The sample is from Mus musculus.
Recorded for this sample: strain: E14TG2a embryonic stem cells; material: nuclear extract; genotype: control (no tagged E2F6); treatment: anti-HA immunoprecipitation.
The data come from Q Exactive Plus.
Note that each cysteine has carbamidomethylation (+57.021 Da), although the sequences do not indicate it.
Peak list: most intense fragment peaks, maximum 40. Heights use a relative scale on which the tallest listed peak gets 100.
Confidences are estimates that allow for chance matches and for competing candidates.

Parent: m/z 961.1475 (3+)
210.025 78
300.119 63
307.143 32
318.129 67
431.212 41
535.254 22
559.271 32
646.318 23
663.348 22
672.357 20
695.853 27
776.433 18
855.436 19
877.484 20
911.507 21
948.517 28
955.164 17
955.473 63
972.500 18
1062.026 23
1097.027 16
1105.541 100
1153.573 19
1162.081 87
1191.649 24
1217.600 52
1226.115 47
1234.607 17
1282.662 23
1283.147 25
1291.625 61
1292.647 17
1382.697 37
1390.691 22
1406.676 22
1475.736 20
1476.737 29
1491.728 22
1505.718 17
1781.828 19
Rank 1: STELQISNVKFEDVGGNDATLKEVCK
How sure: almost certain
Modifications: only the fixed ones | Molecular formula: C122H201N33O45S | Monoisotopic mass: 2880.4175 Da | Precursor error: +1.1 ppm | Explained intensity: 77% | Organism: Mus musculus | Precursor neutral mass: 2880.421 Da
Assignments: 307.143: y2, 535.254: y4, 663.348: y5, 776.433: y6, 877.484: y7, 948.517: y8, 1234.607: y11, 1291.625: y12, 646.318: y12++, 1390.691: y13, 695.853: y13++, 1505.718: y14, 1781.828: y16, 955.473: y17++, 1062.026: y19++, 1105.541: y20++, 1162.081: y21++, 1226.115: y22++, 1282.662: y23++, 855.436: y23+++, 318.129: b3, 431.212: b4, 559.271: b5, 672.357: b6, 972.500: b9, 1491.728: b13, 1097.027: y20-NH3++, 1153.573: y21-NH3++, 300.119: b3-H2O, 1283.147: y23++ isotope, 1292.647: y12 isotope